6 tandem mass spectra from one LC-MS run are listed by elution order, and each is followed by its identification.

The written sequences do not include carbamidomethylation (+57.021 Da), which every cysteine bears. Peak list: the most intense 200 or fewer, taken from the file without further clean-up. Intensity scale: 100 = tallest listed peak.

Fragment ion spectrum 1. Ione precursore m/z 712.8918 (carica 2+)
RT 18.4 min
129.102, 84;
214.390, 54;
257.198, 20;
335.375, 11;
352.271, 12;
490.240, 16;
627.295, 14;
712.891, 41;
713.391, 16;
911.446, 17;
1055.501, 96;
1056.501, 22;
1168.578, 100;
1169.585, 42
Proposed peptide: KKIGSGQVHWER
Reliability: 90%
Competing matches: nothing close
Backbone bonds with an ion: 5 of 11
Measured neutral mass: 1423.769 Da
Matched peaks: 257.198 = b2 | 352.271 = b3-H2O | 490.240 = y3 | 627.295 = y4 | 712.891 = prec++ | 713.391 = prec++ 13C | 911.446 = y7 | 1055.501 = y9 | 1056.501 = y9 13C | 1168.578 = y10 | 1169.585 = y10 13C

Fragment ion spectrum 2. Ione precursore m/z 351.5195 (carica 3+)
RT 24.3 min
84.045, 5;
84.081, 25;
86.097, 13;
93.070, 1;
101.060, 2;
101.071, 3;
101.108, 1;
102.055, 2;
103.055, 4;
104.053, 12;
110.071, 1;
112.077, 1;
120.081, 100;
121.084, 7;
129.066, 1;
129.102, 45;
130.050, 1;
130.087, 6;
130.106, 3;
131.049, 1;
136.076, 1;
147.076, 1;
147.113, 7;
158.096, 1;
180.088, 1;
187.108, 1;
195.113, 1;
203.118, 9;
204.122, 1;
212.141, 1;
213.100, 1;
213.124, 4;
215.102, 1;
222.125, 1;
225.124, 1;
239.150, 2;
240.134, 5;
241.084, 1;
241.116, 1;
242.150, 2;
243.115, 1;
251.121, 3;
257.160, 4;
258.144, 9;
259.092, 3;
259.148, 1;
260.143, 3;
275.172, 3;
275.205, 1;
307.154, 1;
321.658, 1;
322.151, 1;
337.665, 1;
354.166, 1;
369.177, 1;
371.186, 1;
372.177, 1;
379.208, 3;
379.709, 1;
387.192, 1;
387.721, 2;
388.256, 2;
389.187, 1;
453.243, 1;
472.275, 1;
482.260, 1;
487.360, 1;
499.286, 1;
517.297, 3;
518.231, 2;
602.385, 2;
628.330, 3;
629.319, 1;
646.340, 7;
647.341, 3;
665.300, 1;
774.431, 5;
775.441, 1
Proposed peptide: FMKEEIQK
Reliability: 99%
Competing matches: nothing close
Backbone bonds with an ion: 7 of 7
Source protein: Uncharacterized protein (DPMN_163179, A0A9D4ERL0)
Measured neutral mass: 1051.537 Da
Matched peaks: 84.045 = immonium E-H2O | 84.081 = immonium K-NH3 | 86.097 = immonium L/I | 101.071 = immonium Q | 101.108 = immonium K | 102.055 = immonium E | 104.053 = immonium M | 120.081 = immonium F | 121.084 = immonium F 13C | 129.102 = y1-H2O | 130.087 = y1-NH3 | 130.106 = y1-H2O 13C | 147.113 = y1 | 242.150 = int. IQ | 251.121 = a2 | 257.160 = y2-H2O | 258.144 = y2-NH3 | 259.092 = int. EE | 259.148 = y2-NH3 13C | 260.143 = int. MK | 275.172 = y2 | 354.166 = int. EEI-H2O | 372.177 = int. EEI | 379.208 = y6-NH3++ | 379.709 = y6-NH3++ 13C | 387.721 = y6++ | 388.256 = y3 | 389.187 = int. MKE | 453.243 = y7++ | 499.286 = y4-H2O | 517.297 = y4 | 518.231 = int. MKEE | 628.330 = y5-H2O | 629.319 = y5-NH3 | 646.340 = y5 | 647.341 = y5 13C | 665.300 = b5 | 774.431 = y6 | 775.441 = y6 13C

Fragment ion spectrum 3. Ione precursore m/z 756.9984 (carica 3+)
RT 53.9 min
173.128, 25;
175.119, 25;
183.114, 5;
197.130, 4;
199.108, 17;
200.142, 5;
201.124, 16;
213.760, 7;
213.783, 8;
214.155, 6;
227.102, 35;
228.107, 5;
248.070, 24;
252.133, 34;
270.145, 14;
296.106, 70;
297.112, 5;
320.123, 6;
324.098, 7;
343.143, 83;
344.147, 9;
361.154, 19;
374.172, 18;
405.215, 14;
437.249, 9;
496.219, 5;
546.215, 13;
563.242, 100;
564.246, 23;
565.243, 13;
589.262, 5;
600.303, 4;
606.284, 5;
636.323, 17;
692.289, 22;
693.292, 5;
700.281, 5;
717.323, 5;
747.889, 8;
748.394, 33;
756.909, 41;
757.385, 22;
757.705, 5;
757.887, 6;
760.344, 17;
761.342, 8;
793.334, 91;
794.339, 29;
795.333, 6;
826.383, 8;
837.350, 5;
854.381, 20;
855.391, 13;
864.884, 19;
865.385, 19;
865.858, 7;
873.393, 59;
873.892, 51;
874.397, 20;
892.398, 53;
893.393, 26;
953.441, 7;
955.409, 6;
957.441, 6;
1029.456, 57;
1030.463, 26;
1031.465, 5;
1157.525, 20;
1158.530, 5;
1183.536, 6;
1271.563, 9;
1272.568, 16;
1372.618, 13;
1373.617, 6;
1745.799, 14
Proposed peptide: LSCYPEFTNQHVTEPMCR
Reliability: 99%
Competing matches: nothing close
Backbone bonds with an ion: 13 of 17
Source protein: Maltase (DPMN_083432, A0A9D3Y8W0)
Measured neutral mass: 2267.973 Da
Matched peaks: 173.128 = a2 | 175.119 = y1 | 183.114 = b2-H2O | 199.108 = int. PE-CO | 201.124 = b2 | 227.102 = int. PE | 228.107 = int. PE 13C | 248.070 = int. SC | 343.143 = b3-H2O | 344.147 = b3-H2O 13C | 361.154 = b3 | 374.172 = int. PEF | 546.215 = y4-NH3 | 563.242 = y4 | 564.246 = y4 13C | 589.262 = int. PEFTN | 692.289 = y5 | 693.292 = y5 13C | 717.323 = int. PEFTNQ | 760.344 = y12++ | 793.334 = y6 | 794.339 = y6 13C | 864.884 = y14-NH3++ | 865.385 = y14-NH3++ 13C | 873.393 = y14++ | 873.892 = y14++ 13C | 874.397 = y14++ 13C2 | 892.398 = y7 | 1029.456 = y8 | 1030.463 = y8 13C | 1031.465 = y8 13C2 | 1157.525 = y9 | 1158.530 = y9 13C | 1271.563 = y10 | 1372.618 = y11 | 1373.617 = y11 13C | 1745.799 = y14

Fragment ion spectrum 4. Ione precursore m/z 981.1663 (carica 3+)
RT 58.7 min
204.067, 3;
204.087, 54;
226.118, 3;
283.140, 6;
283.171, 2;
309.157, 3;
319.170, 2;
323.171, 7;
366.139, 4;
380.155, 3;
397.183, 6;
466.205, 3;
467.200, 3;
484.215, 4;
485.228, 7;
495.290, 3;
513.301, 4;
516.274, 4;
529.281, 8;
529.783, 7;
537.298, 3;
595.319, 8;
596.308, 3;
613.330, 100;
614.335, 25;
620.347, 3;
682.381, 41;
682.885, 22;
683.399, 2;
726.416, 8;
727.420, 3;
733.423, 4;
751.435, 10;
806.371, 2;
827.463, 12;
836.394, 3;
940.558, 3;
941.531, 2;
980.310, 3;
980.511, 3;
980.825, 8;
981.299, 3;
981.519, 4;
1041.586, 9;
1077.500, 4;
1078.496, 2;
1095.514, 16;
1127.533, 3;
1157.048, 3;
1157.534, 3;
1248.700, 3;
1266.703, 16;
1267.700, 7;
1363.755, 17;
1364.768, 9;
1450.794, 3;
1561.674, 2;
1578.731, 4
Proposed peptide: GVDKLCYGTTPGQNSPPQTLTLPPNSAK
Reliability: 90%
Competing matches: nothing close
Backbone bonds with an ion: 12 of 27
Source protein: NTR domain-containing protein (DPMN_172131, A0A9D4E2J1)
Measured neutral mass: 2940.477 Da
Matched peaks: 226.118 = int. PQ | 283.140 = int. PGQ | 309.157 = int. PPN | 323.171 = int. PPQ | 397.183 = int. PGQN | 484.215 = int. PGQNS | 495.290 = b5-H2O | 513.301 = b5 | 516.274 = y5 | 537.298 = int. PPQTL | 595.319 = y6-H2O | 596.308 = y6-NH3 | 613.330 = y6 | 614.335 = y6 13C | 682.381 = y13++ | 682.885 = y13++ 13C | 726.416 = y7 | 727.420 = y7 13C | 827.463 = y8 | 836.394 = b7 | 940.558 = y9 | 1041.586 = y10 | 1077.500 = b10-H2O | 1078.496 = b10-H2O 13C | 1095.514 = b10 | 1248.700 = y12-H2O | 1266.703 = y12 | 1267.700 = y12 13C | 1363.755 = y13 | 1364.768 = y13 13C | 1450.794 = y14 | 1561.674 = b15-NH3 | 1578.731 = b15

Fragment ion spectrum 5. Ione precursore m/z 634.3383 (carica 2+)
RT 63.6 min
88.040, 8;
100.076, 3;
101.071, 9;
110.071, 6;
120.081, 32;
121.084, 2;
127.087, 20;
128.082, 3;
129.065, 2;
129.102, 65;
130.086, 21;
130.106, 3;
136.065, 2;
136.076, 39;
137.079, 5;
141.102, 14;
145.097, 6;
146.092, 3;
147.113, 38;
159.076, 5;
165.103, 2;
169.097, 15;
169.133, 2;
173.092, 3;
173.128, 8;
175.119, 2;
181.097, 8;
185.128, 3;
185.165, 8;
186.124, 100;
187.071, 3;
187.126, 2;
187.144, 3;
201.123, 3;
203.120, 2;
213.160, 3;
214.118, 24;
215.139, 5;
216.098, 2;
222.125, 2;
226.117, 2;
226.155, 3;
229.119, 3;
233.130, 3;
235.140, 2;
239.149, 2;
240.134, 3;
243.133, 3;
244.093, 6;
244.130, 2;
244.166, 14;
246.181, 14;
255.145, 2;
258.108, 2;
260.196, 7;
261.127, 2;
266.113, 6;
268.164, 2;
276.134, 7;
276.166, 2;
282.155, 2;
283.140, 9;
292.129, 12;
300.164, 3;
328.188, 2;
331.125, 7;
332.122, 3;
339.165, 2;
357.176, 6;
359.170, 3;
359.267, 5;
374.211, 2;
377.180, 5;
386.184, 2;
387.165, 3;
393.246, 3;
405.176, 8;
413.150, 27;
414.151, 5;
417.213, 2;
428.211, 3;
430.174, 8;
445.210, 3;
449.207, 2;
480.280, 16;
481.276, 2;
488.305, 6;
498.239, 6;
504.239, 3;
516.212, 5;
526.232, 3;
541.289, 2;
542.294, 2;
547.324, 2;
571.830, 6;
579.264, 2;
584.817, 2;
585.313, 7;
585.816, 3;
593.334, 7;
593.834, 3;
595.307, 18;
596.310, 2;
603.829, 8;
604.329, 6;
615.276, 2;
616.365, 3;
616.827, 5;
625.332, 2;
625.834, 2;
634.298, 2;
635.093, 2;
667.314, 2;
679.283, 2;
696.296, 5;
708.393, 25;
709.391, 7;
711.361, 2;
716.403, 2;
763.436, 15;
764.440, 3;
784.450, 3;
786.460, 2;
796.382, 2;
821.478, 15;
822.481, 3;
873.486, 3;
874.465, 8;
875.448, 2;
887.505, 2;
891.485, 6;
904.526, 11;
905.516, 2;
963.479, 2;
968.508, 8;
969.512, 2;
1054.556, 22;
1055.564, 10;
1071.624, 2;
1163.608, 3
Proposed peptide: NVYQFQEVLK
Reliability: 99%
Competing matches: nothing close
Backbone bonds with an ion: 8 of 9
Source protein: C3/C5 convertase (DPMN_149288, A0A9D4FB33)
Measured neutral mass: 1266.662 Da
Matched peaks: 101.071 = immonium Q | 120.081 = immonium F | 121.084 = immonium F 13C | 129.102 = y1-H2O | 130.086 = y1-NH3 | 130.106 = y1-H2O 13C | 136.076 = immonium Y | 137.079 = immonium Y 13C | 147.113 = y1 | 186.124 = a2 | 187.126 = a2 13C | 214.118 = b2 | 260.196 = y2 | 339.165 = int. QEV-H2O | 357.176 = int. QEV | 359.170 = b3-H2O | 359.267 = y3 | 377.180 = b3 | 387.165 = int. FQE-H2O | 405.176 = int. FQE | 488.305 = y4 | 616.365 = y5 | 625.332 = prec-H2O++ | 625.834 = prec-H2O++ 13C | 763.436 = y6 | 764.440 = y6 13C | 873.486 = y7-H2O | 874.465 = y7-NH3 | 891.485 = y7 | 1054.556 = y8 | 1055.564 = y8 13C

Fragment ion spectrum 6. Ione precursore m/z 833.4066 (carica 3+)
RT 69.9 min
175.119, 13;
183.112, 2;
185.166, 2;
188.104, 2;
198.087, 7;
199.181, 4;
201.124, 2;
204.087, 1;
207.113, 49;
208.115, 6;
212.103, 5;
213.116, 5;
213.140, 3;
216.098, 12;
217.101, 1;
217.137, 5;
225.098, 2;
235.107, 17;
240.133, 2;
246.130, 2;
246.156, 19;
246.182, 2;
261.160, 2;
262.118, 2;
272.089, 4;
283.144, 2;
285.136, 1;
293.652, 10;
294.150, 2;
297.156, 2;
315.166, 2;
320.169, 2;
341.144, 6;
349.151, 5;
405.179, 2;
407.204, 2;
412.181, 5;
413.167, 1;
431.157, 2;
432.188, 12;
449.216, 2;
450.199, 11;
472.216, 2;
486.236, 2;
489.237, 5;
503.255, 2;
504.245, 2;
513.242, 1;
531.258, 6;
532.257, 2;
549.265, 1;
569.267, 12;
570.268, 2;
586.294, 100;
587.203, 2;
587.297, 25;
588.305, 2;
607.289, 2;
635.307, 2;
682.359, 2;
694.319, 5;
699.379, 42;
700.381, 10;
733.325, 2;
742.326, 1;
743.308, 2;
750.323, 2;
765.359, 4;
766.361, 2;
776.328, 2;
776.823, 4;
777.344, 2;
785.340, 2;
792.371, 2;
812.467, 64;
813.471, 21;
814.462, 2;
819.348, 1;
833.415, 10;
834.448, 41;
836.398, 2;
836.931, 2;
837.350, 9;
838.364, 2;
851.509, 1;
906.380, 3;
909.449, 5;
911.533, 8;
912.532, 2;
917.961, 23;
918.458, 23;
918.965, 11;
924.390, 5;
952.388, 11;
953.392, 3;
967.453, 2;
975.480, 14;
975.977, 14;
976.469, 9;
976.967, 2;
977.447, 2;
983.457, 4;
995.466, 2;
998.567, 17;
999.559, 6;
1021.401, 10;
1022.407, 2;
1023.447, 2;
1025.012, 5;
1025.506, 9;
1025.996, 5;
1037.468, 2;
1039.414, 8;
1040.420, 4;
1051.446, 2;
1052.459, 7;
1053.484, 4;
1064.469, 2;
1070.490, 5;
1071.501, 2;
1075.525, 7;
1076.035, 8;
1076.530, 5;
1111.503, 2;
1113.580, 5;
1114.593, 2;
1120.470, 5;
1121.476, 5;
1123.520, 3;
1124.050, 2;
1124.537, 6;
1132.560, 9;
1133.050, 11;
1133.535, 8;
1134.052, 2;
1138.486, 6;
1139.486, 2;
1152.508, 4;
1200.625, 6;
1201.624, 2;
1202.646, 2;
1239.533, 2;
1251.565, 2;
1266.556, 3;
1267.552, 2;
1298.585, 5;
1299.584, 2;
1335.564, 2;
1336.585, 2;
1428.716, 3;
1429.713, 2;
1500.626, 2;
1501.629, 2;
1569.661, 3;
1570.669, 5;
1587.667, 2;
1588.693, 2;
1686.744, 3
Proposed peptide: SFNTVDYRSPMSDSVLLPNEAR
Reliability: 99%
Competing matches: nothing close
Backbone bonds with an ion: 18 of 21
Source protein: Reelin (DPMN_004902, A0A9D4RW06)
Measured neutral mass: 2497.198 Da
Matched peaks: 175.119 = y1 | 183.112 = int. TV-H2O | 188.104 = y3++ | 198.087 = int. NT-H2O | 201.124 = int. TV | 207.113 = a2 | 208.115 = a2 13C | 212.103 = int. PN | 216.098 = int. NT | 217.101 = int. NT 13C | 235.107 = b2 | 246.156 = y2 | 262.118 = int. FN | 285.136 = y5-NH3++ | 293.652 = y5++ | 297.156 = int. NTV-H2O | 315.166 = int. NTV | 341.144 = int. PNE | 349.151 = b3 | 407.204 = int. YRS | 412.181 = int. PNEA | 431.157 = int. PMSD | 432.188 = b4-H2O | 450.199 = b4 | 472.216 = y4-NH3 | 489.237 = y4 | 531.258 = b5-H2O | 532.257 = b5-H2O 13C | 549.265 = b5 | 569.267 = y5-NH3 | 570.268 = y5-NH3 13C | 586.294 = y5 | 587.297 = y5 13C | 588.305 = y5 13C2 | 682.359 = y6-NH3 | 699.379 = y6 | 700.381 = y6 13C | 785.340 = b14-H2O++ | 812.467 = y7 | 813.471 = y7 13C | 909.449 = y16-NH3++ | 911.533 = y8 | 912.532 = y8 13C | 917.961 = y16++ | 918.458 = y16++ 13C | 918.965 = y16++ 13C2 | 975.480 = y17++ | 975.977 = y17++ 13C | 983.457 = b8 | 998.567 = y9 | 1025.012 = y18++ | 1025.506 = y18++ 13C | 1070.490 = b9 | 1071.501 = b9 13C | 1075.525 = y19++ | 1076.035 = y19++ 13C | 1076.530 = y19++ 13C2 | 1113.580 = y10 | 1114.593 = y10 13C | 1124.050 = y20-NH3++ | 1132.560 = y20++ | 1200.625 = y11 | 1201.624 = y11 13C | 1298.585 = b11 | 1299.584 = b11 13C | 1428.716 = y13 | 1429.713 = y13 13C | 1500.626 = b13 | 1501.629 = b13 13C | 1569.661 = b14-H2O | 1570.669 = b14-NH3 | 1587.667 = b14 | 1686.744 = b15

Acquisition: Origin (species): Dreissena polymorpha. The digesting enzyme was trypsin. Data were collected on Q Exactive HF.